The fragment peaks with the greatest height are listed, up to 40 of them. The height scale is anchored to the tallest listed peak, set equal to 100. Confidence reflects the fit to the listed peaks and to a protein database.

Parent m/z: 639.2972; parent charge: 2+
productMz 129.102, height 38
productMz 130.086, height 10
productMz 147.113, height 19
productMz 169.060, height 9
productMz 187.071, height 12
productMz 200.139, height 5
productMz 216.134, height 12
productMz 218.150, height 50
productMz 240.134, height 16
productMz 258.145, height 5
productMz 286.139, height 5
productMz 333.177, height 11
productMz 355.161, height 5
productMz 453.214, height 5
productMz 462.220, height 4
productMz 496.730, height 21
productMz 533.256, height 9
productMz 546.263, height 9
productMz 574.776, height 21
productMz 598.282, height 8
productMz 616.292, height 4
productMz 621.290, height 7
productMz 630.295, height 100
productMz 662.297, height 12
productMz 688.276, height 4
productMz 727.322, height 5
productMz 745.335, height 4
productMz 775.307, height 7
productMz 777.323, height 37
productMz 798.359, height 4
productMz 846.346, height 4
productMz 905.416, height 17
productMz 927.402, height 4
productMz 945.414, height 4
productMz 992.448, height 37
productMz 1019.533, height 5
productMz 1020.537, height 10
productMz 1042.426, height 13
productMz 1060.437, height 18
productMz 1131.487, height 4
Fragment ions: 147.113 [y1] | 218.150 [y2] | 333.177 [y3] | 462.220 [y4] | 533.256 [y5] | 662.297 [y6] | 777.323 [y7] | 905.416 [y8] | 453.214 [y8^2] | 992.448 [y9] | 496.730 [y9^2] | 546.263 [y10^2] | 574.776 [y11^2] | 187.071 [b2] | 286.139 [b3] | 616.292 [b6] | 745.335 [b7] | 945.414 [b9] | 1060.437 [b10] | 1131.487 [b11] | 129.102 [y1-H2O] | 130.086 [y1-NH3] | 200.139 [y2-H2O] | 169.060 [b2-H2O] | 355.161 [b4-H2O] | 598.282 [b6-H2O] | 727.322 [b7-H2O] | 798.359 [b8-H2O] | 927.402 [b9-H2O] | 1042.426 [b10-H2O] | 258.145 [a3] | 630.295 [precursor-H2O^2] | 216.134 [internal-SK]
Top candidate: EGVSKDEAEDAK (high)
Mods: none | Protein's organism: Pisum sativum | Precursor neutral mass: 1276.580 Da | Residues whose order the peaks leave open: none

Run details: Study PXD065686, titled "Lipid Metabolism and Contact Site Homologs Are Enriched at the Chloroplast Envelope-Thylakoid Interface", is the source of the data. Sample from Lathyrus oleraceus. Sample conditions: material: chloroplast membrane fraction; extract: sucrose gradient membrane fraction, in-gel tryptic digest. Digestion enzyme: trypsin. Acquired on Orbitrap Eclipse.